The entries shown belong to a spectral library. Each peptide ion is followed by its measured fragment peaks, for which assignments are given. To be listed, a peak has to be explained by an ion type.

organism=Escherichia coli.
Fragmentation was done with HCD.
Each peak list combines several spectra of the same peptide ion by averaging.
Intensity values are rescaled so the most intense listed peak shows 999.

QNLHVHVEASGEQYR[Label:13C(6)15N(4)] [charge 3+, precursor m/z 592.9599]
	101.071/190 (a1)
	102.055/64 (imm E)
	110.072/999 (imm H)
	136.076/161 (imm Y)
	159.076/37 (internal AS)
	185.127/152 (y1)
	187.071/33 (internal GE)
	225.098/76 (b2-18)
	226.082/45 (b2-17)
	251.150/58 (internal LH)
	338.182/50 (b3-18)
	348.190/45 (y2)
	356.678/64 (b6-17^2)
	365.193/44 (b6^2)
	475.241/110 (b4-18)
	476.223/140 (b4-17)
	574.310/75 (b5-18)
	575.292/109 (b5-17)
	662.313/118 (y5)
	712.352/139 (b6-17)
	749.345/181 (y6)
	820.382/249 (y7)
	931.413/67 (y8-18)
	949.425/251 (y8)
	1048.493/114 (y9)
	1185.552/71 (y10)
Match confidence: 0.99